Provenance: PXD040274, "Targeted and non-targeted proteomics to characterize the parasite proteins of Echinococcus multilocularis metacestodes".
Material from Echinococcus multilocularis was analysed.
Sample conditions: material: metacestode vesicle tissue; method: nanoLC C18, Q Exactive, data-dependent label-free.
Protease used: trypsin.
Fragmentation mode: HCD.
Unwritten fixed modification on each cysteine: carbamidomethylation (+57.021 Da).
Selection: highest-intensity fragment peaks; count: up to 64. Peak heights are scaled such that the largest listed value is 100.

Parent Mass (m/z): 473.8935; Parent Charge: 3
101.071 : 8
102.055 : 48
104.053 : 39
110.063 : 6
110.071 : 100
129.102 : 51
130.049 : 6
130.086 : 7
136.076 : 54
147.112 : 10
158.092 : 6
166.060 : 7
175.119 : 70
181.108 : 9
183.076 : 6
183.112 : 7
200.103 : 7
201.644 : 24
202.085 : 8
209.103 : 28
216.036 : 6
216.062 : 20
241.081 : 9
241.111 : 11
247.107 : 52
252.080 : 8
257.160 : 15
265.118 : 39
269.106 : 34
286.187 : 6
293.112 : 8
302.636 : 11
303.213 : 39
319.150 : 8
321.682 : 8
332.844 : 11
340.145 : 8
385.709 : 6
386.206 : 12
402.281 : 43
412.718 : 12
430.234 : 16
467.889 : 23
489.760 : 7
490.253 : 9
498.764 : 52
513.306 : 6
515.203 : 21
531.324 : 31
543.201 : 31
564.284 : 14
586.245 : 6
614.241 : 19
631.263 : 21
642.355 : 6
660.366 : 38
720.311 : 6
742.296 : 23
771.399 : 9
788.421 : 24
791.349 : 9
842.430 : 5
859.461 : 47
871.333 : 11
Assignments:
mz,ion
175.119,y1
303.213,y2
402.281,y3
201.644,y3^2
531.324,y4
660.366,y5
788.421,y6
859.461,y7
430.234,y7^2
498.764,y8^2
332.844,y8^3
564.284,y9^2
293.112,b2
158.092,y1-17
286.187,y2-17
257.160,y4-18^2
642.355,y5-18
321.682,y5-18^2
771.399,y6-17
385.709,y6-18^2
386.206,y6-17^2
842.430,y7-17
489.760,y8-18^2
490.253,y8-17^2
543.201,b4-18
614.241,b5-18
742.296,b6-18
871.333,b7-18
102.055,a1
265.118,a2
467.889,precursor-18^3
181.108,HA-28 internal
200.103,AQ internal
209.103,HA internal
241.111,MH-28 internal
269.106,MH internal
340.145,MHA internal
101.071,immonium Q
104.053,immonium M
110.071,immonium H
136.076,immonium Y
Putative peptide: EYMHAQEEVKR (99%)
Mods: none
Formula: C60H94N18O20S
Calculated mass: 1418.6612 Da
Mass error: -1.8 ppm
Share of listed intensity explained: 77%
Cleavages seen: 9 of 10
Protein: 26S proteasome regulatory subunit 6B (EmuJ_000223000, A0A087W186)
Species: Echinococcus multilocularis
Neutral mass: 1418.659 Da